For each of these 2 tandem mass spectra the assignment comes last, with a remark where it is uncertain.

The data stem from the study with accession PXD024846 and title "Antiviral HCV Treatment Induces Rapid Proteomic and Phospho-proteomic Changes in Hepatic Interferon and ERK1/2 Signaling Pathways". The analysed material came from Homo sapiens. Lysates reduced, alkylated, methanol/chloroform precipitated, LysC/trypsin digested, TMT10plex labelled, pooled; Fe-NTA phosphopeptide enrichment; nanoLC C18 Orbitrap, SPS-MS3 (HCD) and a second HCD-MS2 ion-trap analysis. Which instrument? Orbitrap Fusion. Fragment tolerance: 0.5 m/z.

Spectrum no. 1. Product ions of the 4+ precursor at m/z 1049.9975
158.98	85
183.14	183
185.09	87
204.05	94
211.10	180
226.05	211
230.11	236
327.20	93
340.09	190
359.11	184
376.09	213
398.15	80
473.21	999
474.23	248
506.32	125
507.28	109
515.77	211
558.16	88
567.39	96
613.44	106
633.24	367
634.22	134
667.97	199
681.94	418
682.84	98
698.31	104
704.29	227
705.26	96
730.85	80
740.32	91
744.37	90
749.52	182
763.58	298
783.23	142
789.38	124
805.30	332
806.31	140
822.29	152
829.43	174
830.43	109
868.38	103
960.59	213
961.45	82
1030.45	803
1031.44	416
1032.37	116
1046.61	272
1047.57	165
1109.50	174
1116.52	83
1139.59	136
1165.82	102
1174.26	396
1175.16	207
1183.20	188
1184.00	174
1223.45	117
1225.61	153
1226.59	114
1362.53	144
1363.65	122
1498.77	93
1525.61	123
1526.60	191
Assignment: (tmt)-EPLLFHSGDHYPLS(ph)DGDWSPLETTYPQTAC(cam)PK(tmt) (possible); else (tmt)-EPLLFHSGDHYPLSDGDWS(ph)PLETTYPQTAC(cam)PK(tmt) (unlikely)
The peaks do not settle the modification site.
Fragment annotation for the leading candidate: y2 = 473.21; y7 = 1030.45; b10(2+) = 681.94; y7+i = 1031.44; y3 = 633.24; y5 = 805.30; b17-H3PO4(2+) = 1046.61; y2+i = 474.23; y4 = 704.29; b15-H3PO4(2+) = 960.59; y1 = 376.09; y7(2+) = 515.77; b1 = 359.11; b5 = 829.43; b9 = 1225.61; b10 = 1362.53; y5+i = 806.31; b18-H3PO4(2+) or y18-NH3(2+) = 1139.59; y3+i = 634.22; b11 = 1525.61; b10+i = 1363.65; b9+i = 1226.59; b5+i = 830.43; b9(2+) = 613.44; b13(2+) or y13(2+) = 868.38; y4+i = 705.26; Imm-W = 158.98; b17(3+) = 730.85

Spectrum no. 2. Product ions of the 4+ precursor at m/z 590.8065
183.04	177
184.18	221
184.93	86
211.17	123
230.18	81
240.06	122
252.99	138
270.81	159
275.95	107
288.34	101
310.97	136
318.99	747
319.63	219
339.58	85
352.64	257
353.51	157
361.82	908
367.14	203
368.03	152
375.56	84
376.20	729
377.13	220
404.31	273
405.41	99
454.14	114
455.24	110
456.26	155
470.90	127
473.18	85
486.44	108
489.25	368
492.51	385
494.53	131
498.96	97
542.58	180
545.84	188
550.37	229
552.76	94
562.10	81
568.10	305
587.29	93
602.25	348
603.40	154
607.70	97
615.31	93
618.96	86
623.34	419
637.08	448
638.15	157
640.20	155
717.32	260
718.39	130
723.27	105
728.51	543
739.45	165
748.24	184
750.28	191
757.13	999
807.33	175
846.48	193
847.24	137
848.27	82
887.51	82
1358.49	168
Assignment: (tmt)-HS(ph)NSLGPIFDHEDLLK(tmt) (possible); else (tmt)-HSNS(ph)LGPIFDHEDLLK(tmt) (possible)
The peaks do not settle the modification site.
Fragment annotation for the leading candidate: y11(2+) = 757.13; b4-H3PO4(2+) = 318.99; y1 = 376.20; y10(2+) = 728.51; y8(2+) = 623.34; y2 = 489.25; y3 = 602.25; b6-H3PO4(2+) = 404.31; y4 = 717.32; b1(2+) = 184.18; y1+i = 377.13; b1 = 367.14; y5 = 846.48; b5-H3PO4 = 750.28; b6-H3PO4 = 807.33; b10-H3PO4(2+) = 640.20; y3+i = 603.40; y4+i = 718.39; b5-H3PO4(2+) = 375.56; b14-H3PO4(2+) = 887.51